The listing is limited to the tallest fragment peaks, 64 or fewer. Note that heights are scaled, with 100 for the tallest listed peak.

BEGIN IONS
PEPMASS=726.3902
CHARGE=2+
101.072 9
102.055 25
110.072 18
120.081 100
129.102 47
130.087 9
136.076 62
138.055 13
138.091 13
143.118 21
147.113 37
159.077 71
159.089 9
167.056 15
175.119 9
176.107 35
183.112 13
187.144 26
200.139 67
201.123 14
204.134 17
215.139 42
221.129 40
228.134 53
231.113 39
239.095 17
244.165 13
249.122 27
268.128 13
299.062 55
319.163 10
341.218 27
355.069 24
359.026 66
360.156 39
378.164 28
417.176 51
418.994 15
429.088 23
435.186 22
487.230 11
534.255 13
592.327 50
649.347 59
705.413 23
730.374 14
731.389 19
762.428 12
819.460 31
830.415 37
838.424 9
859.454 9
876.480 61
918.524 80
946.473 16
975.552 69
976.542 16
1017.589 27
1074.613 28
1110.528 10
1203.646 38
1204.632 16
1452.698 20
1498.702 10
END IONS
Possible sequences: {"FTE[Carbamidomethyl]VVNLGTTSVK": "moderate"}
Annotation:
120.081: Imm-F
129.102: y1-H2O
130.087: y1-NH3
147.113: y1
221.129: a2
231.113: b2-H2O
249.122: b2
417.176: b3-H2O
435.186: b3
534.255: b4
592.327: y6
705.413: y7
819.460: y8
918.524: y9
1017.589: y10
1203.646: y11

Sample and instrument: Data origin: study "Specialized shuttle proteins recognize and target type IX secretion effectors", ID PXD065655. Sample source (organism): Flavobacterium johnsoniae. enzyme=trypsin. The instrument used was Q Exactive Plus. Multiply charged fragments may be listed at their singly charged m/z, since the data were charge-deconvoluted.